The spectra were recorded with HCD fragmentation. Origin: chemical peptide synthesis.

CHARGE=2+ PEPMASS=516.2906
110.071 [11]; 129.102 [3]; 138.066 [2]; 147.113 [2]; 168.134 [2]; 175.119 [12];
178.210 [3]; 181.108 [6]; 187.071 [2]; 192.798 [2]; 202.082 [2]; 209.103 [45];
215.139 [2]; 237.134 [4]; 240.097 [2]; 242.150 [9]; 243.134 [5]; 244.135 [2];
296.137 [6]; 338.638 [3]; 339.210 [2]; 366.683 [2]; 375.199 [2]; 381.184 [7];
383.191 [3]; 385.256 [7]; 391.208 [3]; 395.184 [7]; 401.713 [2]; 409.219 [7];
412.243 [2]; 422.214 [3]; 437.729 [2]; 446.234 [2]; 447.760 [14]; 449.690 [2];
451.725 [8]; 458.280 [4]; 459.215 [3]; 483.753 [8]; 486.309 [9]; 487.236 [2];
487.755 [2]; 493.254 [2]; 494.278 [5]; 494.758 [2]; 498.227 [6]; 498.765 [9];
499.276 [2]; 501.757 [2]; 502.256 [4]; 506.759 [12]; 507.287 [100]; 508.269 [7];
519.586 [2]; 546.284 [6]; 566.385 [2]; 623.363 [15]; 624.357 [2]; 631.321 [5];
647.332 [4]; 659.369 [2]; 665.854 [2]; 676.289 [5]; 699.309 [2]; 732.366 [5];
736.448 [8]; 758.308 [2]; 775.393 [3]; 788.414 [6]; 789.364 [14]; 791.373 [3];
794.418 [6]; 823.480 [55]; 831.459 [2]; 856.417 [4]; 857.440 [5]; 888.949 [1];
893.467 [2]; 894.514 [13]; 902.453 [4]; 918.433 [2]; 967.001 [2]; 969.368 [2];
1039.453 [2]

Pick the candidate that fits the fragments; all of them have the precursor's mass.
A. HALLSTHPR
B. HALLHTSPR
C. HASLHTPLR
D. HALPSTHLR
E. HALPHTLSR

Selected: C, HASLHTPLR. Looking at matched b and y ions, we get 7 for A, 6 for B, 14 for C, 6 for D and 6 for E.

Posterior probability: 0.99
Assigned peaks:
507.287  parent-H2O²⁺
823.480  y_7
209.103  b_2
623.363  y_5
447.760  y_8²⁺
894.514  y_8
175.119  y_1
110.071  imm. H
486.309  y_4
736.448  y_6
409.219  b_4
385.256  y_3
181.108  a_2
296.137  b_3
546.284  b_5
647.332  b_6
391.208  b_4-H2O
412.243  y_7²⁺